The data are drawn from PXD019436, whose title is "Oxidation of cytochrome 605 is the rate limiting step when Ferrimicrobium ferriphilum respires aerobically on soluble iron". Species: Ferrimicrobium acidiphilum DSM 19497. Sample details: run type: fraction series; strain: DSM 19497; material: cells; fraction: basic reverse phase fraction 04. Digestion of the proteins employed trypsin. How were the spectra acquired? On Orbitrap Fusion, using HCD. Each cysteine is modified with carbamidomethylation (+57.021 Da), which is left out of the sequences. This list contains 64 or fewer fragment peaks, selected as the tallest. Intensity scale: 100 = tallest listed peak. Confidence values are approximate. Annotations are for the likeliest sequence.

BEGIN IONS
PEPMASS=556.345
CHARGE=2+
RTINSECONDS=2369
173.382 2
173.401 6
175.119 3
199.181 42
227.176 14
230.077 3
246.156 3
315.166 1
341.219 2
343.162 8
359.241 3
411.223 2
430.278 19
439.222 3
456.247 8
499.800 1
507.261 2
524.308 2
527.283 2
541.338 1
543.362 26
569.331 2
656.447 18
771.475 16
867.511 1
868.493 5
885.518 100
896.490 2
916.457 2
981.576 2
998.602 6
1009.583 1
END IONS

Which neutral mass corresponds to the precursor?
From (m/z − 1.00728) × 2 we get 1110.675 Da.

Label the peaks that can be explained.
[(175.119, "y1"), (199.181, "a2"), (227.176, "b2"), (230.077, "internal ND"), (246.156, "y2"), (341.219, "b3"), (343.162, "internal IND"), (359.241, "y3"), (430.278, "y4"), (439.222, "b4-NH3"), (456.247, "b4"), (499.800, "y9^2+"), (541.338, "a5"), (543.362, "y5"), (569.331, "b5"), (656.447, "y6"), (771.475, "y7"), (867.511, "y8-H2O"), (868.493, "y8-NH3"), (885.518, "y8"), (981.576, "y9-NH3"), (998.602, "y9")]

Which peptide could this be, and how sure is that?
- LINDLIALAR [high, 99%]